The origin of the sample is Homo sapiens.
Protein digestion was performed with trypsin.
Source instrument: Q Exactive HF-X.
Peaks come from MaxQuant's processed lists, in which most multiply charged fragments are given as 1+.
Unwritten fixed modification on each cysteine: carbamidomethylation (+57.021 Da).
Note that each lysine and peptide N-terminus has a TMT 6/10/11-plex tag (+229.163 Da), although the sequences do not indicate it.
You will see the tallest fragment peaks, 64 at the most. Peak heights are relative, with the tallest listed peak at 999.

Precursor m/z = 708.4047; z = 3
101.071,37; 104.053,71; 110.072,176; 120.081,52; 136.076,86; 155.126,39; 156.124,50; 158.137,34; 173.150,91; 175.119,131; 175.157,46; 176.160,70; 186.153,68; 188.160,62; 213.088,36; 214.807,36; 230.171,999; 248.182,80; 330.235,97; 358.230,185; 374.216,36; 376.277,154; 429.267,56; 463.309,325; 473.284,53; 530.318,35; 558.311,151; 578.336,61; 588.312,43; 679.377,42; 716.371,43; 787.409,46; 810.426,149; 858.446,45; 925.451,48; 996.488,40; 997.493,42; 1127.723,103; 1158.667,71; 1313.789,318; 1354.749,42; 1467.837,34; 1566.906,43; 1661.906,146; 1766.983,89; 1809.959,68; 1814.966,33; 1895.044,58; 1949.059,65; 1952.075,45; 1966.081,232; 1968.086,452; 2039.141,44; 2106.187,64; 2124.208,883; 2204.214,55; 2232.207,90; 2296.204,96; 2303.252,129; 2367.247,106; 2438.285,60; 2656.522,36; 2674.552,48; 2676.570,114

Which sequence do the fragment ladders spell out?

The precursor sits at m/z 708.4047 with charge 3+, so the neutral mass is 2122.192 Da.

y-ion series, C-terminus onward, starting at 19.018 (water plus a proton):
y1 376.277: +357.259 = K(+229.16)
y2 463.309: +87.032 = S
y3 578.336: +115.027 = D
y5 810.426: +232.090 = a gap that could be M + T
y6 925.451: +115.025 = D
y7 996.488: +71.037 = A
Step from the last y ion to MH+: 1126.71 = a gap of unknown composition

The b ions, taken from the N-terminus, build up from a proton (1.007):
b1 358.230: +357.223 = Q with the terminal +229.16
b2 429.267: +71.037 = A
b3 558.311: +129.044 = E
b? 1127.723: +569.412 = a gap of unknown composition
b? 1313.789: +186.066 = a gap that could be W, or A + D, or E + G

From these steps alone: QAE{569.412}AD{232.090}DSK.

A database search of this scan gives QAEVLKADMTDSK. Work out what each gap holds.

VLK(tmt) accounts for the 569.412 gap (calc. 569.410).
MT accounts for the 232.090 gap (calc. 232.088).
Total: 2122.191 Da calculated, 2122.192 Da from the precursor.

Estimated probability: 0.99
Peak labels: tag ion at 230.171; y2 at 463.309; b8 at 1313.789; b1 at 358.230; y1 at 376.277; b3 at 558.311; y5 at 810.426; b6 at 1127.723; a1 at 330.235; immonium M at 104.053; y3 at 578.336; b2 at 429.267; y6 at 925.451; y7+i at 997.493; y7 at 996.488; immonium Q at 101.071; a3 at 530.318